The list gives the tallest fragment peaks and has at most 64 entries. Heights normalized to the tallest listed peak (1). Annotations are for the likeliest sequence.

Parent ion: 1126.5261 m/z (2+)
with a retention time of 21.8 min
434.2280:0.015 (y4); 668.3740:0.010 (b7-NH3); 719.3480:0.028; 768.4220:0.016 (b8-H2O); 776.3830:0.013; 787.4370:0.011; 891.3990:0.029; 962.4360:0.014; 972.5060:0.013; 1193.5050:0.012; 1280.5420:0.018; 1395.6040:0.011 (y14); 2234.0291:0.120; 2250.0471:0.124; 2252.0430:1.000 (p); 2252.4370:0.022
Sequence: LTVTAAQTANSCNSDGNGIADTK
Posterior probability: 0.60
Precursor neutral mass: 2251.038 Da

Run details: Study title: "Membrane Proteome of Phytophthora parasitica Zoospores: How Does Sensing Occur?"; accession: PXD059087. Sample organism: Phytophthora nicotianae. Experimental condition: material: zoospore cell body membrane fraction; time: zoospore stage; medium: V8 liquid medium, then 2% water agar for 7 days, zoospores released in water; extract: membrane-enriched (Mem-PER), SDS-PAGE gel band in-gel tryptic digest. The proteins underwent trypsin digestion. Data acquired on timsTOF Pro.